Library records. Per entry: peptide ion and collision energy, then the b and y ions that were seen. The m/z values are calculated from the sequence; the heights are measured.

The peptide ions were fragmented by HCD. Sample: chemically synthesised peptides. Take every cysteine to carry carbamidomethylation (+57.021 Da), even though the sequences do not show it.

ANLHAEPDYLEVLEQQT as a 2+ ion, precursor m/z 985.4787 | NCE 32
  636.3100;100 = b6
  1253.5797;79 = b11
  1011.4531;46 = b9
  1352.6481;41 = b12
  507.2674;39 = b5
  1124.5371;32 = b10
  627.2935;31 = b11 2+
  436.2303;24 = b4
  562.7722;20 = b10 2+
  1465.7322;20 = b13
  848.3897;19 = b8
  248.1241;18 = y2
  1594.7748;16 = b14
  506.2302;16 = b9 2+
  120.0655;8 = y1
  376.1827;8 = y3
  1334.6475;6 = y11

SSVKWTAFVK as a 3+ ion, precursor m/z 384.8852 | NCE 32
  147.1128;100 = y1
  751.4138;84 = y6
  246.1812;69 = y2
  464.2867;60 = y4
  393.2496;57 = y3
  565.3344;52 = y5
  175.0713;39 = b2
  440.2580;32 = y7 2+
  879.5087;19 = y7
  588.3140;11 = b5
  689.3617;9 = b6
  197.1284;5 = y3 2+
  760.3988;5 = b7
  533.3082;5 = y9 2+
  402.2347;5 = b4
  489.7922;2 = y8 2+
  274.1397;2 = b3
  232.6470;1 = y4 2+
  283.1708;1 = y5 2+

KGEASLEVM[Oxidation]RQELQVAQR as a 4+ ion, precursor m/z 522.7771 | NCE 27
  687.8377;100 = b12 2+
  473.2831;71 = y4
  374.2146;56 = y3
  744.3798;53 = b13 2+
  601.3416;42 = y5
  808.4091;34 = b14 2+
  715.3621;25 = b7
  687.3695;24 = y11 2+
  637.8353;23 = y10 2+
  586.3195;23 = b6
  458.8943;12 = b12 3+
  751.8908;11 = y12 2+
  623.3165;10 = b11 2+
  303.1775;10 = y2
  175.1190;6 = y1
  237.1452;6 = y4 2+
  358.1847;5 = b7 2+
  568.3017;4 = y14 3+
  564.3176;4 = y9 2+
  187.6110;4 = y3 2+
  301.1745;3 = y5 2+
  814.4305;3 = b8
  407.7189;3 = b8 2+
  714.4257;2 = y6
  496.5889;2 = b13 3+
  857.9432;2 = b15 2+
  572.2979;2 = b15 3+
  559.2872;2 = b10 2+
  458.5821;2 = y11 3+
  386.2034;2 = b4
  357.7165;1 = y6 2+
  539.2751;1 = b14 3+
  415.8800;1 = b11 3+
  315.1663;1 = b3
  501.5963;1 = y12 3+

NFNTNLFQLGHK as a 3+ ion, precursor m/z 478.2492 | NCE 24
  586.3146;100 = y10 2+
  729.4042;44 = y6
  529.2931;42 = y9 2+
  659.8488;32 = y11 2+
  582.3358;32 = y5
  262.1186;27 = b2
  454.2773;25 = y4
  341.1932;19 = y3
  478.7693;17 = y8 2+
  365.2057;13 = y6 2+
  956.5312;13 = y8
  842.4883;13 = y7
  704.3362;11 = b6
  421.7478;9 = y7 2+
  591.2521;6 = b5
  284.1717;5 = y2
  147.1128;5 = y1
  291.6715;4 = y5 2+
  477.2092;3 = b4
  376.1616;2 = b3
  1057.5789;2 = y9
  227.6423;2 = y4 2+
  851.4046;1 = b7
  643.8174;1 = b11 2+

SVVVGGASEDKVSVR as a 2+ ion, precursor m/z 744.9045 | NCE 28
  1104.5643;100 = y11
  286.1761;84 = b3
  651.8542;73 = y13 2+
  602.3200;72 = y12 2+
  187.1077;42 = b2
  1203.6328;42 = y12
  552.7858;38 = y11 2+
  1047.5430;29 = y10
  919.4843;23 = y8
  588.3828;14 = y5
  385.2445;12 = b4
  990.5214;11 = y9
  361.2194;10 = y3
  524.2751;10 = y10 2+
  1302.7012;8 = y13
  832.4523;7 = y7
  703.4097;7 = y6
  175.1190;7 = y1
  442.2660;5 = b5
  1128.5895;5 = b12
  701.3884;3 = y14 2+
  499.2875;3 = b6
  570.3246;2 = b7
  495.7644;2 = y9 2+
  1029.5211;1 = b11
  657.3566;1 = b8
  274.1874;1 = y2

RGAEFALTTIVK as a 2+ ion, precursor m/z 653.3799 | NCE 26
  1060.5786;100 = b10
  246.1812;88 = y2
  147.1128;72 = y1
  1159.6470;71 = b11
  947.4945;68 = b9
  745.3992;21 = b7
  846.4468;21 = b8
  359.2653;15 = y3
  632.3151;13 = b6
  373.2032;12 = b7 2+
  460.3130;11 = y4
  474.2509;11 = b9 2+
  530.7929;11 = b10 2+
  423.7271;10 = b8 2+
  414.2096;9 = b4
  561.3607;9 = y5
  580.3271;8 = b11 2+
  892.5502;7 = y8
  1149.6514;6 = y11
  674.4447;2 = y6
  316.6612;2 = b6 2+
  561.2780;2 = b5

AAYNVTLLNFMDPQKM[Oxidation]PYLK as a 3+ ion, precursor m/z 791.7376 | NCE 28
  977.5125;100 = y16 2+
  927.9783;94 = y15 2+
  1020.5547;29 = y8
  1034.5339;27 = y17 2+
  764.3704;26 = y12 2+
  519.2562;25 = b5
  420.1878;22 = b4
  520.3130;21 = y4
  143.0815;19 = b2
  306.1448;19 = b3
  510.7810;14 = y8 2+
  667.3484;8 = y5
  1266.6221;8 = y10
  147.1128;8 = y1
  1135.5817;7 = y9
  260.1969;7 = y2
  1116.0656;4 = y18 2+
  1640.8175;4 = y13

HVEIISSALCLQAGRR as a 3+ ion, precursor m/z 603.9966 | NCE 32
  787.4276;100 = y14 2+
  836.9618;39 = y15 2+
  837.4465;39 = b8
  237.1346;35 = b2
  666.3643;18 = y12 2+
  722.9063;18 = y13 2+
  175.1190;12 = y1
  609.8222;11 = y11 2+
  479.2613;5 = b4
  366.1772;5 = b3
  566.3062;4 = y10 2+
  240.1343;3 = b4 2+
  592.3453;2 = b5
  679.3774;2 = b6
  522.7902;2 = y9 2+
  711.8741;2 = b13 2+
  860.4519;1 = y7
  459.2786;1 = y4
  475.7689;1 = b9 2+
  487.2716;1 = y8 2+
  555.7842;1 = b10 2+
  973.5360;1 = y8
  1110.5612;1 = b10
  350.7143;1 = y6 2+